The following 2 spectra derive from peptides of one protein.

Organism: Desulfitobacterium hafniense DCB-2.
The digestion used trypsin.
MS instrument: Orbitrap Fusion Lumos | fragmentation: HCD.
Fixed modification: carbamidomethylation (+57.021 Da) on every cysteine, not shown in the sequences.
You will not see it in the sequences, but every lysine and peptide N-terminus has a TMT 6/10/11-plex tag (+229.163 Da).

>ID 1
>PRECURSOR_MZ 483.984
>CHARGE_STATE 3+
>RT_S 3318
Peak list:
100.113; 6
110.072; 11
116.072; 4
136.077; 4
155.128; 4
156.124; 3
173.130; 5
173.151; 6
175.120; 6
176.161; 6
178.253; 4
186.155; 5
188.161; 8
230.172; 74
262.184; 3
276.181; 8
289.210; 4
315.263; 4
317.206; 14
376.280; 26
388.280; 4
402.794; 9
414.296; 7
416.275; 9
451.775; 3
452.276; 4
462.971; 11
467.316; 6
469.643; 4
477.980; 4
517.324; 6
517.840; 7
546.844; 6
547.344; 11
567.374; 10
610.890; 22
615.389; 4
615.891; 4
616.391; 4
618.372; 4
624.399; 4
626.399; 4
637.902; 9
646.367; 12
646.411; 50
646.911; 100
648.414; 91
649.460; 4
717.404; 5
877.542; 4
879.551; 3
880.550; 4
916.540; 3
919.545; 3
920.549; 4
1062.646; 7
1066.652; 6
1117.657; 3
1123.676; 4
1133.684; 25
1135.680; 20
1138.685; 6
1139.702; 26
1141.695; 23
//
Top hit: SVTEAKK
Posterior probability: 99%
Marked peaks:
  230.172 tag ion
  289.210 a1
  317.206 b1
  376.280 y1
  388.280 a2
  402.794 y3^2
  416.275 b2
  467.316 y4^2
  477.980 prec-H2O^3
  517.324 b3
  517.840 y5^2
  567.374 y6^2
  618.372 a4
  646.367 b4
  717.404 b5

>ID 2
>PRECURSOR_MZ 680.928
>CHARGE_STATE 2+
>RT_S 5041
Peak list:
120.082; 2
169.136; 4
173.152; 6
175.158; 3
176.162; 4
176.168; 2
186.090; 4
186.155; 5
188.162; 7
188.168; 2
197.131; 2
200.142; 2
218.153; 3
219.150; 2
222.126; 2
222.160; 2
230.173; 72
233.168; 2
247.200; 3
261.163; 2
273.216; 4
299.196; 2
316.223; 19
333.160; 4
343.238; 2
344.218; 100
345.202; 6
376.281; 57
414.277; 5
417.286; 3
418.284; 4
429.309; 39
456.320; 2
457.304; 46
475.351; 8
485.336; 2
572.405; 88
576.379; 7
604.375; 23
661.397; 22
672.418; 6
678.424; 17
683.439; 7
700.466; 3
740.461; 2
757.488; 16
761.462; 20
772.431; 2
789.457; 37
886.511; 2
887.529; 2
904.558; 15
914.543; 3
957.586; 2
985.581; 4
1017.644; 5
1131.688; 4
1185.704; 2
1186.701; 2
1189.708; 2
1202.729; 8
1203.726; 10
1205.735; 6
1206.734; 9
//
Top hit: NIFGQPVK
Posterior probability: 99%
Marked peaks:
  120.082 immonium F
  169.136 int. PV-CO
  186.090 int. GQ
  197.131 int. PV
  230.173 tag ion
  233.168 int. IF-CO
  261.163 int. IF
  316.223 a1
  333.160 int. FGQ
  344.218 b1
  376.281 y1
  429.309 a2
  457.304 b2
  475.351 y2
  572.405 y3
  576.379 a3
  604.375 b3
  661.397 b4
  672.418 prec-NH3^2
  683.439 y4-NH3
  700.466 y4
  740.461 y5-NH3
  757.488 y5
  761.462 a5
  772.431 b5-NH3
  789.457 b5
  886.511 b6
  887.529 y6-NH3
  904.558 y6
  957.586 a7
  985.581 b7
  1017.644 y7

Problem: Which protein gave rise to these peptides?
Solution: Pyruvate:ferredoxin oxidoreductase (Dhaf_0054, B8FY18).

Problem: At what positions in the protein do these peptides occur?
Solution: NIFGQPVK (49-56), SVTEAKK (1087-1093).

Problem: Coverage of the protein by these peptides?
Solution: Residues covered: 15; residues in the protein: 1176; coverage: 1%.